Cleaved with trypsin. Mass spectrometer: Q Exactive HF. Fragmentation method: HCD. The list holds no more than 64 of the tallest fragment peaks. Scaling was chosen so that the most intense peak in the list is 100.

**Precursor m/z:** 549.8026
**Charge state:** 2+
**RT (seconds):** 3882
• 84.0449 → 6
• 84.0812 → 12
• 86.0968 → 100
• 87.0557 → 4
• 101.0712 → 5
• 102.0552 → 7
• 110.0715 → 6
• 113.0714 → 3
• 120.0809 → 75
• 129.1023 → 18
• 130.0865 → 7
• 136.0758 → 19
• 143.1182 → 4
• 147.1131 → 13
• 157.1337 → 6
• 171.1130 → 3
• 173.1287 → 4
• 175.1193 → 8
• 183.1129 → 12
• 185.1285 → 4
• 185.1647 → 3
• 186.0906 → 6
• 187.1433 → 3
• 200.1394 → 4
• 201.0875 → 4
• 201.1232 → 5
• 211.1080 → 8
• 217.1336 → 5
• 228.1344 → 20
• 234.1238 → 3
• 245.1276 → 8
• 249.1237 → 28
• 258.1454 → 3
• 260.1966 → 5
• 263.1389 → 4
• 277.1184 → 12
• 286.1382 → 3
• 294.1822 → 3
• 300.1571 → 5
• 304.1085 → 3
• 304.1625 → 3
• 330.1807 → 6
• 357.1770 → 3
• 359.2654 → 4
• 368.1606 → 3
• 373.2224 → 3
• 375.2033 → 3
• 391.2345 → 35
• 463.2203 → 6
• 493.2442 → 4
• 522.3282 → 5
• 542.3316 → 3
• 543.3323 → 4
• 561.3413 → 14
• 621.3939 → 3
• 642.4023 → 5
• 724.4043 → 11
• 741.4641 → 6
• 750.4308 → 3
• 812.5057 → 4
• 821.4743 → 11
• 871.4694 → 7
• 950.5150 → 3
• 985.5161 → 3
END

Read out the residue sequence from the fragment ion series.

With a charge of 2+, the precursor at m/z 549.8026 amounts to 1097.591 Da as a neutral molecule.

The y series goes from the C-terminus, and its starting value is water plus a proton (19.018):
y1 147.1131: +128.0953 = K
y2 294.1822: +147.0691 = F
y3 391.2345: +97.0523 = P
y5 561.3413: +170.1068 = tentatively A + V, or G + L/I, order unknown
y6 724.4043: +163.0630 = Y
y7 871.4694: +147.0651 = F
y8 985.5161: +114.0467 = N
Step from the final y ion to the whole peptide (MH+): 113.08 = L/I

Start at 1.007 (a proton) and follow the b series from the N-terminus:
b2 228.1344: +227.1271 = tentatively A + R, or L/I + N, or Q + V, order unknown
b3 375.2033: +147.0689 = F

Result: LNFY[gap 170.1068]PFK, incomplete where a mass is shown. L = Leu or Ile.

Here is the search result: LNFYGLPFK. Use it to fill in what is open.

GL accounts for the 170.1068 gap (calc. 170.106).
The peptide's calculated mass is 1097.591 Da.

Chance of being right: 99%
Matched peaks: 84.08: immonium K-NH3; 86.10: immonium L/I; 87.06: immonium N; 120.08: immonium F; 129.10: y1-H2O+; 130.09: y1-NH3+; 136.08: immonium Y; 143.12: int(GL-CO); 147.11: y1+; 171.11: int(GL); 200.14: a2+; 211.11: b2-NH3+; 217.13: int(PF-CO); 228.13: b2+; 245.13: int(PF); 294.18: y2+; 368.16: int(FYG); 373.22: y3-H2O+; 375.20: b3+; 391.23: y3+; 561.34: y5+; 724.40: y6+; 871.47: y7+; 985.52: y8+